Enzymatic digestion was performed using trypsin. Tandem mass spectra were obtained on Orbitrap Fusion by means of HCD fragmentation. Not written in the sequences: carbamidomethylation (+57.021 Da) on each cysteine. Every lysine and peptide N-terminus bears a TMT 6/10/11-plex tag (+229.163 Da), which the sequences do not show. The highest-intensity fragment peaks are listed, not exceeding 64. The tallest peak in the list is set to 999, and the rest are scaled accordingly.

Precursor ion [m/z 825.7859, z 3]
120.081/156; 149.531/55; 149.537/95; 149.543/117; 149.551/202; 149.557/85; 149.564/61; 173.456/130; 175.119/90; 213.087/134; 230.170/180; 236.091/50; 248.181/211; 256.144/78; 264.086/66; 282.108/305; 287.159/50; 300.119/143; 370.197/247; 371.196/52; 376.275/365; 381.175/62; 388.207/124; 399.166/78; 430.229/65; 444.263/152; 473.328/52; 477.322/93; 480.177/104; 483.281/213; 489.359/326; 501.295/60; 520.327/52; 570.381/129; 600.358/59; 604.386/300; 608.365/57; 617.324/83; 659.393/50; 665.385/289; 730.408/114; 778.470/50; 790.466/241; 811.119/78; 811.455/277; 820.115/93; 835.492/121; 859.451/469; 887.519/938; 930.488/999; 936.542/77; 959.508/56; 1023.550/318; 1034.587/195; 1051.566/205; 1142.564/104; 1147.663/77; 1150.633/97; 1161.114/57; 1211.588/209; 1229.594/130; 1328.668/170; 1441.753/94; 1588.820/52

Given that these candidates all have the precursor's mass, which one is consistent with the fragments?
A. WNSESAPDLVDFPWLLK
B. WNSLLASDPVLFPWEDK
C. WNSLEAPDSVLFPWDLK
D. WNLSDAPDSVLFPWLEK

Candidate C. Counting the matched b and y ions gives 6 for A, 3 for B, 17 for C and 2 for D.

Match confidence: 0.99
Interpreted peaks:
376.275 y1+
489.359 y2+
604.386 y3+
790.466 y4+
887.519 y5+
444.263 y5++
1034.587 y6+
1147.663 y7+
617.324 b3+
730.408 b4+
859.451 b5+
930.488 b6+
1142.564 b8+
1229.594 b9+
1328.668 b10+
1441.753 b11+
1588.820 b12+
1211.588 b9-H2O+
213.087 int. PD
282.108 int. PDS-H2O
300.119 int. PDS
399.166 int. PWD
120.081 imm F
230.170 cleaved tag